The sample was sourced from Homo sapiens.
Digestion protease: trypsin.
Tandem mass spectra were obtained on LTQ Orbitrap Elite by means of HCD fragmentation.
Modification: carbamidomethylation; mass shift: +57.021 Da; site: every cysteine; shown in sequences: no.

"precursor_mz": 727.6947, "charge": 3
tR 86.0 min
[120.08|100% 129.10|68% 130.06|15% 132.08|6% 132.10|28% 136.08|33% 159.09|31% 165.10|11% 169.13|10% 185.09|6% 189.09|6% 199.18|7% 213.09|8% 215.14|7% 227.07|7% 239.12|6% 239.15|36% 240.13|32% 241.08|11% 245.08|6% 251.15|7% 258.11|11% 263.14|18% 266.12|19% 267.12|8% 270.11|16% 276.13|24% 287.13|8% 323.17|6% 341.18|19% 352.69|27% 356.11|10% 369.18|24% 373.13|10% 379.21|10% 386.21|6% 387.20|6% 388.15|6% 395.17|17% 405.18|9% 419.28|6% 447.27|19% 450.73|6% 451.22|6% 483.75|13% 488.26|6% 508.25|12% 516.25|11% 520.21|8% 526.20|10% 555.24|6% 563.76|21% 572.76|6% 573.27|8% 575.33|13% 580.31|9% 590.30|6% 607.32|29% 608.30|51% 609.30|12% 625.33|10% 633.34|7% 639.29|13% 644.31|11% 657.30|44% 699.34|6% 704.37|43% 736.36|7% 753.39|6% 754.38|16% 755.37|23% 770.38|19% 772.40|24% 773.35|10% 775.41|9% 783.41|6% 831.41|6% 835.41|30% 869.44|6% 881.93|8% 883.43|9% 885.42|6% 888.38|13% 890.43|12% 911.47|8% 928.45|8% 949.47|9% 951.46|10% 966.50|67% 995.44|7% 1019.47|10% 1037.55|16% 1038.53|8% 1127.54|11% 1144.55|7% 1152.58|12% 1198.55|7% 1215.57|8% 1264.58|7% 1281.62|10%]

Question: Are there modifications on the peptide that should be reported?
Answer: No reportable modification.

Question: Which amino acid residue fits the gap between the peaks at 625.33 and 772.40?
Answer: The spacing of 147.07 matches phenylalanine (F), whose residue mass is 147.07.

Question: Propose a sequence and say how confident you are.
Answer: QKPDGVFQEDAPVIHQEMI
Reliability: secure, 99%

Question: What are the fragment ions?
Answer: 120.08 -> b2-H2O^2 | 132.10 -> y1 | 185.09 -> int(PD-CO) | 213.09 -> int(PD) | 227.07 -> int(ED-H2O) | 239.15 -> b2-H2O | 240.13 -> b2-NH3 | 245.08 -> int(ED) | 251.15 -> int(IH) | 258.11 -> int(QE) | 263.14 -> y2 | 266.12 -> int(HQ) | 270.11 -> int(PDG) | 276.13 -> int(FQ) | 341.18 -> int(KPD) | 369.18 -> int(PDGV) | 373.13 -> int(QED) | 379.21 -> int(IHQ) | 395.17 -> int(HQE) | 405.18 -> int(FQE) | 447.27 -> int(PVIH) | 450.73 -> b8^2 | 451.22 -> b4-H2O | 483.75 -> y8^2 | 508.25 -> b5-H2O | 516.25 -> int(PDGVF) | 563.76 -> b10-H2O^2 | 572.76 -> b10^2 | 575.33 -> int(PVIHQ) | 607.32 -> b6-H2O | 608.30 -> b6-NH3 | 625.33 -> b6 | 639.29 -> y5-H2O | 657.30 -> y5 | 704.37 -> int(PVIHQE) | 754.38 -> b7-H2O | 755.37 -> b7-NH3 | 770.38 -> y6 | 772.40 -> b7 | 831.41 -> b15^2 | 869.44 -> y7 | 883.43 -> b8-NH3 | 949.47 -> y8-NH3 | 951.46 -> b17-NH3^2 | 966.50 -> y8 | 1037.55 -> y9 | 1152.58 -> y10 | 1198.55 -> b11-NH3 | 1215.57 -> b11 | 1264.58 -> y11-NH3 | 1281.62 -> y11